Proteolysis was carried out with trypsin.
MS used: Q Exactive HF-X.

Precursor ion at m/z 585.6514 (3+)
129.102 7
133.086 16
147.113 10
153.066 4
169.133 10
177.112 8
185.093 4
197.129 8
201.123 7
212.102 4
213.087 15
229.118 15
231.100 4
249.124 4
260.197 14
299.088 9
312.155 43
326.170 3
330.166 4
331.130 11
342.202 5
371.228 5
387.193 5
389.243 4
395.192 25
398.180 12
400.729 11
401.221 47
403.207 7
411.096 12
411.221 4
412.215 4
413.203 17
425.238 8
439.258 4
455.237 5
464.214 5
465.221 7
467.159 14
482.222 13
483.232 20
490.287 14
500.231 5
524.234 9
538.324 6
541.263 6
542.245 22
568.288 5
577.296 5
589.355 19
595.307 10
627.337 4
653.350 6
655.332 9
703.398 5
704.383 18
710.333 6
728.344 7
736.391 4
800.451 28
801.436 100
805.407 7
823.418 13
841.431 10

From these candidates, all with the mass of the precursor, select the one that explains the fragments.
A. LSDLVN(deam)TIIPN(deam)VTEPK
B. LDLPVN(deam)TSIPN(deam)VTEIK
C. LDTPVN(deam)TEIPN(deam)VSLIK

B, that is, LDLPVN(deam)TSIPN(deam)VTEIK. b and y ion matches: 2 for A, 14 for B and 4 for C.

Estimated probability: 0.98
Marked peaks: 147.113 y1, 260.197 y2, 389.243 y3, 490.287 y4, 589.355 y5, 704.383 y6, 801.436 y7, 401.221 y7(2+), 229.118 b2, 342.202 b3, 439.258 b4, 538.324 b5, 653.350 b6, 841.431 b8, 129.102 y1-H2O, 371.228 y3-H2O, 736.391 b7-H2O, 823.418 b8-H2O, 201.123 a2, 312.155 int(PVN(deam)), 326.170 int(DLP), 330.166 int(VTE), 413.203 int(PVN(deam)T), 425.238 int(DLPV), 542.245 int(PN(deam)VTE), 655.332 int(PN(deam)VTEI)